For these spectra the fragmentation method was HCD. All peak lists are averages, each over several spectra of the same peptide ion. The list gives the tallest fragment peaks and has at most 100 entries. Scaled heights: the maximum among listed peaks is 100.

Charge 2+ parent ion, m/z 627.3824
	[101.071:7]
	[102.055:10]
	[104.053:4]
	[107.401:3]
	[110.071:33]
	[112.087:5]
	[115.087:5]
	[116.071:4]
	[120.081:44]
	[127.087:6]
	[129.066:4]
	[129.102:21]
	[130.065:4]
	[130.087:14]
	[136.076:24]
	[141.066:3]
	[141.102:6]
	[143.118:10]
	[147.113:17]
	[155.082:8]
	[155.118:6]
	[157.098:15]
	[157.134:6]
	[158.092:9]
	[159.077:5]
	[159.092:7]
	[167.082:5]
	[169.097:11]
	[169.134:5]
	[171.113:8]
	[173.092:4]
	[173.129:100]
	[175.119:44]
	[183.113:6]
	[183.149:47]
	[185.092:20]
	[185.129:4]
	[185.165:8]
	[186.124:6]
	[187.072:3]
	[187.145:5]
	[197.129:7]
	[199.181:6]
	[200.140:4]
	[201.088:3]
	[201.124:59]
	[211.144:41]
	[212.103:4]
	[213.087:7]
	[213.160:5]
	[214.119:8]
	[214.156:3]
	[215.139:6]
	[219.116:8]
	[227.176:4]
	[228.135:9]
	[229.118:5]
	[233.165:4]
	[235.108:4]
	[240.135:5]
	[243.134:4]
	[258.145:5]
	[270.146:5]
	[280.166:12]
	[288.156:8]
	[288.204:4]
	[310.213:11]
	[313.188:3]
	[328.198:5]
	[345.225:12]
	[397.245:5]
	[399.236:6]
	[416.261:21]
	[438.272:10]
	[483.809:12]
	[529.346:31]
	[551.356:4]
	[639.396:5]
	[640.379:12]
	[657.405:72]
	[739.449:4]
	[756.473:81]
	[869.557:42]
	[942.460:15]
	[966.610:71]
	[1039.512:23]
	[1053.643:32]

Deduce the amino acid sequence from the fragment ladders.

Precursor: m/z 627.3824; charge: 2+; neutral mass: 1252.750 Da.

With water plus a proton (19.018) as the starting point, the y ladder from the C-terminus reads:
y1 175.119: +156.101 = R
y2 288.204: +113.085 = L/I
y3 345.225: +57.021 = G
y4 416.261: +71.036 = A
y5 529.346: +113.085 = L/I
y6 657.405: +128.059 = Q
y7 756.473: +99.068 = V
y8 869.557: +113.084 = L/I
y9 966.610: +97.053 = P
y10 1053.643: +87.033 = S
Intact peptide (MH+) less the final y ion: 200.11 = a gap (could be L/I + S, or T + V, in either order)

Stepping through the b ions from the N-terminus, beginning from a proton (1.007):
b2 201.124: +200.117 = a gap (could be L/I + S, or T + V, in either order)
b3 288.156: +87.032 = S

Putting the steps together: <200.117>SPLVQLAGLR. This is not a full sequence. L is written for L/I.

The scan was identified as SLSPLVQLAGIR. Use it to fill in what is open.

SL accounts for the 200.117 gap (calc. 200.116).
Its calculated mass is 1252.750 Da, and the precursor gives 1252.750.

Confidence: near certain, 99%
Fragment assignments: 175.119 [y1], 288.204 [y2], 345.225 [y3], 416.261 [y4], 529.346 [y5], 657.405 [y6], 756.473 [y7], 869.557 [y8], 966.610 [y9], 483.809 [y9 2+], 1053.643 [y10], 201.124 [b2], 288.156 [b3], 158.092 [y1-NH3], 328.198 [y3-NH3], 399.236 [y4-NH3], 640.379 [y6-NH3], 739.449 [y7-NH3], 183.113 [b2-H2O], 270.146 [b3-H2O], 173.129 [a2], 129.066 [int AG], 143.118 [int GI-CO], 157.098 [int SP-CO], 157.134 [int LA-CO], 167.082 [int SP-H2O], 171.113 [int GI], 183.149 [int PL-CO], 185.092 [int SP], 185.129 [int LA], 185.165 [int LV-CO], 200.140 [int VQ-CO], 211.144 [int PL], 213.160 [int LV], 228.135 [int VQ], 310.213 [int PLV], 313.188 [int QLA], 397.245 [int SPLV], 438.272 [int PLVQ], 551.356 [int PLVQL], 101.071 [immonium Q], 112.087 [immonium R-NH3]